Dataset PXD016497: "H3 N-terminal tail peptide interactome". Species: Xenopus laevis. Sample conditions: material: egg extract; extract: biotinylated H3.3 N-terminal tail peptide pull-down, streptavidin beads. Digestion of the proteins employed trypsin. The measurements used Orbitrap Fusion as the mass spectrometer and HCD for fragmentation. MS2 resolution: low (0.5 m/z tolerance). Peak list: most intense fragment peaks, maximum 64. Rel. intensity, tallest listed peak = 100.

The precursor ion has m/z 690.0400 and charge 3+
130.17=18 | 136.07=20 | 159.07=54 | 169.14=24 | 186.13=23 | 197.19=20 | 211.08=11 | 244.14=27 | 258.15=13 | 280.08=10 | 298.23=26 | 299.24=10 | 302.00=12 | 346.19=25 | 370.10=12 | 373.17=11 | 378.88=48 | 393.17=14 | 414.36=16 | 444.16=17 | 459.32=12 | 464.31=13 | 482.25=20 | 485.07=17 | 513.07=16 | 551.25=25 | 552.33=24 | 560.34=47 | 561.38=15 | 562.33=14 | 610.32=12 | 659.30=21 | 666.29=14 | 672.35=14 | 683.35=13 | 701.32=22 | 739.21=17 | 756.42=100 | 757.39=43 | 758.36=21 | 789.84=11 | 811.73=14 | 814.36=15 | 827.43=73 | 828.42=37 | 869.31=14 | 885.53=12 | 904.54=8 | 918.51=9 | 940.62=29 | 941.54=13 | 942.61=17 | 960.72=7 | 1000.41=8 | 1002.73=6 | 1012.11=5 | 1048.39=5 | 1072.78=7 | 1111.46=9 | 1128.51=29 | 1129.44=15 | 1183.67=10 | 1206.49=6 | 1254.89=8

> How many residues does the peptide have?
Number of residues: 20.

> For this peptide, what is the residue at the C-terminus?
K, lysine.

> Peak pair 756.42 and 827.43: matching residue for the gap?
With a residue mass of 71.04, alanine (A) matches the gap of 71.01.

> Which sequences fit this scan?
AAWDSGLIANEIAPVTIAQK
Match confidence: 99%

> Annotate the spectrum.
159.07 → imm. W
258.15 → y2-NH3+
346.19 → y3+
378.88 → y7++
414.36 → y8++
444.16 → b4+
459.32 → y4+
560.34 → y5+
561.38 → y5+ isotope
659.30 → y6+
683.35 → b7-H2O+
701.32 → b7+
756.42 → y7+
757.39 → y7+ isotope
814.36 → b8+
827.43 → y8+
828.42 → y8+ isotope
885.53 → b9+
940.62 → y9+
941.54 → y9+ isotope
1128.51 → b11+
1129.44 → b11+ isotope
1183.67 → y11+

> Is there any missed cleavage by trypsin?
No, none.

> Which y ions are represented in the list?
y3, y4, y5, y6, y7, y8, y9 and y11.

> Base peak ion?
The peak at m/z 756.42 is the ion y7+, which here means the last 7 residues (PVTIAQK), charge 1+.

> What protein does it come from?
Acetyl-CoA acetyltransferase A, mitochondrial (acat1-a, Q6NU46), residues 217 to 236; number of other genes with the same peptide: 2.